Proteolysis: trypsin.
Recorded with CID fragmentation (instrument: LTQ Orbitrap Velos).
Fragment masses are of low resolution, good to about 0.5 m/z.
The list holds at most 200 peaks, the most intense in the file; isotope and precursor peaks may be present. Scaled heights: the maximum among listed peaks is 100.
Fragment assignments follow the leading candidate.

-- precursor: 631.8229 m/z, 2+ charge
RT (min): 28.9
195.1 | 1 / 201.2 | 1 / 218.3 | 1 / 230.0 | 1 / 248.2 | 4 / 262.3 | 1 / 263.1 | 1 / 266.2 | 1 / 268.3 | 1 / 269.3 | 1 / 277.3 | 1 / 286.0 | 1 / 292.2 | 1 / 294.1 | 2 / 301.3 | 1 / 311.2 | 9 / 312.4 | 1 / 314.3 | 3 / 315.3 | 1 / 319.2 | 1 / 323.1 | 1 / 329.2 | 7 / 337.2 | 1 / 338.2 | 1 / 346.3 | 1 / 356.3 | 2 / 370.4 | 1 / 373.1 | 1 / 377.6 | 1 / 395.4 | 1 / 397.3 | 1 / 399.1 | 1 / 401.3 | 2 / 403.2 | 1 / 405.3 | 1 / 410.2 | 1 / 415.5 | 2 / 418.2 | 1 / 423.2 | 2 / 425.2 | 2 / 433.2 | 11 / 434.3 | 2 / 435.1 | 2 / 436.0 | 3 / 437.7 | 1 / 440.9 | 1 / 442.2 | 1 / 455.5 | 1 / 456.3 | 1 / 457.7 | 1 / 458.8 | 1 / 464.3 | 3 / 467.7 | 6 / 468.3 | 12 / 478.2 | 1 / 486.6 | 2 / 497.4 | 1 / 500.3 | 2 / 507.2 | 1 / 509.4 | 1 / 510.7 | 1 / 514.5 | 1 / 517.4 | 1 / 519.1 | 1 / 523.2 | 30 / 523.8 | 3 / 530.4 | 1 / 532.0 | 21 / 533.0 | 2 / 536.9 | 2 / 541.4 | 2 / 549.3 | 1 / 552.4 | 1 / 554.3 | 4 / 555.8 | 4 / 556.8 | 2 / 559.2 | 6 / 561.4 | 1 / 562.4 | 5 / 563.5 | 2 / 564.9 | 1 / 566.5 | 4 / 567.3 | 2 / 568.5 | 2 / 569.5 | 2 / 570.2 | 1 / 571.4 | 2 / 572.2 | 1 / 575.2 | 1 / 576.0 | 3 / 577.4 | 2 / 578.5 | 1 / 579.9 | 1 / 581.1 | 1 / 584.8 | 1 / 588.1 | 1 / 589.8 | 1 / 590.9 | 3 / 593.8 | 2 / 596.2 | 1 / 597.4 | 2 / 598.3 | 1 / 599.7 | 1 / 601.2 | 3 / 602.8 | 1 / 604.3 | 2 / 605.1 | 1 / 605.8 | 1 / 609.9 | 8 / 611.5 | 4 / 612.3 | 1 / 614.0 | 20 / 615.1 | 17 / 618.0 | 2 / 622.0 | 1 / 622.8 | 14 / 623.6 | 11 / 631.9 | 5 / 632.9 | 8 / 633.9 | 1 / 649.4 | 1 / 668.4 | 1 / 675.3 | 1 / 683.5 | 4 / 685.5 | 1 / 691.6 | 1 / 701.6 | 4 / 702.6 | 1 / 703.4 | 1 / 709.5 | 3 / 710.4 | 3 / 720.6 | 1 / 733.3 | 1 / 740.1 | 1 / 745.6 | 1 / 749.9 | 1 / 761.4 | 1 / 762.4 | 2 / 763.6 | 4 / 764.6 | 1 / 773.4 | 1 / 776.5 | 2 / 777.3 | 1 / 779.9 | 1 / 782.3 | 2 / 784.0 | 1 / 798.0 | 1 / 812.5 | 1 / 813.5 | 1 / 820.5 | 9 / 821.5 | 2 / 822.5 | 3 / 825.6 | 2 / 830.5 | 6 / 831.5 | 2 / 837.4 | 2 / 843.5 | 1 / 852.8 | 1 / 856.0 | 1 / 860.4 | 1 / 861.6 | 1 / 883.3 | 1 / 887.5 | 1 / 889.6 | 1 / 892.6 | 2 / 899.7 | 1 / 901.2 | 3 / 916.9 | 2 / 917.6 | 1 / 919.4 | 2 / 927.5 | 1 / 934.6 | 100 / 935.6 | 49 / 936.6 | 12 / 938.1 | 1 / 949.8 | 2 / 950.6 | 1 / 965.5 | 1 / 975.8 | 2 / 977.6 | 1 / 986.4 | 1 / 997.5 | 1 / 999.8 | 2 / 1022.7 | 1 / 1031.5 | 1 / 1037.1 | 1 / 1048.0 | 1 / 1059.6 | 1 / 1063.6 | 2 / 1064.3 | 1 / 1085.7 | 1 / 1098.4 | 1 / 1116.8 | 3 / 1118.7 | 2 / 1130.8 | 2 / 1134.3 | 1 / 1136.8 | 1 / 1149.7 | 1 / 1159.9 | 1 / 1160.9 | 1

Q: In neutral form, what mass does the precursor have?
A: 1261.631 Da, i.e. (m/z − 1.00728) × 2.

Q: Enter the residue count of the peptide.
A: A total of 11 residues.

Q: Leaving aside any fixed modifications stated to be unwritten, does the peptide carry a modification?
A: Modifications to report: none.

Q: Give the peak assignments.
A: y2 at 248.2; b3-H2O at 311.2; b3 at 329.2; y4 at 433.2; y4 iso1 at 434.3; y9++ at 532.0; b5 at 554.3; y5 at 562.4; y5 iso1 at 563.5; precursor-H2O++ at 622.8; b6-H2O at 683.5; b6 at 701.6; b6 iso1 at 702.6; y6 at 709.5; y7-NH3 at 820.5; y7-NH3 iso1 at 821.5; b7 at 830.5; b7 iso1 at 831.5; y8 at 934.6; y8 iso1 at 935.6; b10 at 1116.8

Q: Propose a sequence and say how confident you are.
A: LSQPQFEGQTK (almost certain, 99%)

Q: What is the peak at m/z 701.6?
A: The peak at m/z 701.6 belongs to b6, i.e. the first 6 residues (LSQPQF), charge 1+.

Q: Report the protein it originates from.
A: DNA gyrase subunit B (gyrB, A0A7W7ZFX0, Granulicella aggregans), residues 359 to 369 (not unique: other genes encoding it, 1).

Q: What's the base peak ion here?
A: m/z 934.6 is assigned as y8, that is, the last 8 residues (PQFEGQTK), charge 1+.